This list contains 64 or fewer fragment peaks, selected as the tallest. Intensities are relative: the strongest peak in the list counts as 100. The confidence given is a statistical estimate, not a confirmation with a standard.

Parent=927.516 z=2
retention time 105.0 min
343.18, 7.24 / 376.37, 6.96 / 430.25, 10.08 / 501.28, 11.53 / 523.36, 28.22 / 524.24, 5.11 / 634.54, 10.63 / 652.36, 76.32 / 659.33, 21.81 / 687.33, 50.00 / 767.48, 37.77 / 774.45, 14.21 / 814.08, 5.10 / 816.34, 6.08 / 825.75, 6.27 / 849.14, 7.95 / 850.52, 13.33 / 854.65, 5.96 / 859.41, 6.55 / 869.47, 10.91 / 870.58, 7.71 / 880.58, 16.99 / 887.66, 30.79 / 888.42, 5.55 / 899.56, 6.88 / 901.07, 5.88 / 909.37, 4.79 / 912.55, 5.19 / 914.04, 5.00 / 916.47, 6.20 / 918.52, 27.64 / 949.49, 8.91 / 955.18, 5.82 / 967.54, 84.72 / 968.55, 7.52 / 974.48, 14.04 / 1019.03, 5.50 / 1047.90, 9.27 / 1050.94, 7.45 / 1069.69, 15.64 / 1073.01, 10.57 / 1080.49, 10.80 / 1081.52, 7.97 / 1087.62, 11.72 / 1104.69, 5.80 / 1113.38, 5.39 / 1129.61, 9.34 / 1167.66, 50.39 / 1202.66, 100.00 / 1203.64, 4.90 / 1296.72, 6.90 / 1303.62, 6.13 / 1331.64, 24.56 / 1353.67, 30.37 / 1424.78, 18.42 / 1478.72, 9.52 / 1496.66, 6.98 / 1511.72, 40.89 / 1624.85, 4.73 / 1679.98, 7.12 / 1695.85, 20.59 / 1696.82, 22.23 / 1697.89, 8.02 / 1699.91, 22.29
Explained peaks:
376.37 → y1
523.36 → y2
652.36 → y3
767.48 → y4
880.58 → y5
967.54 → y6
1080.49 → y7
1167.66 → y8
1296.72 → y9
1353.67 → y10
1424.78 → y11
1511.72 → y12
343.18 → b1
430.25 → b2
501.28 → b3
687.33 → b5
774.45 → b6
887.66 → b7
974.48 → b8
1087.62 → b9
1202.66 → b10
1331.64 → b11
1478.72 → b12
634.54 → y3-H2O
949.49 → y6-H2O
869.47 → b7-H2O
1069.69 → b9-H2O
659.33 → a5
1303.62 → a11
918.52 → prec-H2O^2
524.24 → y2 13C
870.58 → b7-H2O 13C
968.55 → y6 13C
1081.52 → y7 13C
1203.64 → b10 13C
Best hit: (tmt)-LSAGESISLDEFK(tmt) - 99%
Bonds covered: 12 of 12 | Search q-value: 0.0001 | From protein: Calcium uptake protein 2, mitochondrial (MICU2, Q8IYU8) | Protein's organism: Homo sapiens | Residues whose order the peaks leave open: none

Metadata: organism=Homo sapiens. Experimental condition: fraction: 5. For digestion, trypsin was used. The spectra come from Orbitrap Fusion Lumos, and fragmentation was by CID. The fragment scans are low resolution (about ±0.5 m/z).